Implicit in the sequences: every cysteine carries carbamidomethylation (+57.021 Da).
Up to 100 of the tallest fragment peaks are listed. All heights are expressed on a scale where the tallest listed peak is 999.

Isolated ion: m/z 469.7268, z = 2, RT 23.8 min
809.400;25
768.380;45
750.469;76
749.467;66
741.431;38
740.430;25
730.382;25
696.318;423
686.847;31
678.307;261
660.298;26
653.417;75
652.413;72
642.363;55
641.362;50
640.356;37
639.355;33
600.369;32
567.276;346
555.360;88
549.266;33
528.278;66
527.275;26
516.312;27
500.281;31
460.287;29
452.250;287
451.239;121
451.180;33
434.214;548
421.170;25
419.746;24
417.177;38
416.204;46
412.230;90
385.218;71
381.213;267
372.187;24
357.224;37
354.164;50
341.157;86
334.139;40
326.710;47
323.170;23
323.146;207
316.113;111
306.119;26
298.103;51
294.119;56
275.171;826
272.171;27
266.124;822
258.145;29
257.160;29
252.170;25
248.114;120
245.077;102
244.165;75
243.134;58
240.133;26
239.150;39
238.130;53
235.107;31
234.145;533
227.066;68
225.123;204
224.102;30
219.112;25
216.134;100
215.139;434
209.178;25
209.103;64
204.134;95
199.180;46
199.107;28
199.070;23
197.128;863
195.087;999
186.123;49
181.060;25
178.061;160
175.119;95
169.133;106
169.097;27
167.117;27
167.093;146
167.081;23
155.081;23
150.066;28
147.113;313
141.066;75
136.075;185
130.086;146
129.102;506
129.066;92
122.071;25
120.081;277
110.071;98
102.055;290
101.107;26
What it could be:
1. ELEDAFSK - 0.99
Modifications: none
Chemical formula: C41H63N9O16
Calculated monoisotopic mass: 937.4393 Da
Matched intensity: 37%
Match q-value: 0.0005
Precursor neutral mass: 937.439 Da
Labelled peaks: 147.113: y1, 234.145: y2, 381.213: y3, 452.250: y4, 567.276: y5, 696.318: y6, 809.400: y7, 243.134: b2, 129.102: y1-18, 130.086: y1-17, 216.134: y2-18, 549.266: y5-18, 678.307: y6-18, 225.123: b2-18, 354.164: b3-18, 102.055: a1, 215.139: a2, 298.103: internal-EDA-18, 316.113: internal-EDA, 334.139: internal-DAF, 421.170: internal-DAFS, 101.107: imm K, 120.081: imm F

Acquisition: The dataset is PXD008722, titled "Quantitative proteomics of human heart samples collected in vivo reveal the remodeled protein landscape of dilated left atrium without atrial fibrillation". The origin of the sample is Homo sapiens. Recorded for this sample: material: right atrium biopsy; clinical group: mitral valve regurgitation; fraction: 10. Proteolysis: trypsin. The instrument was Q Exactive, and the fragmentation method was HCD.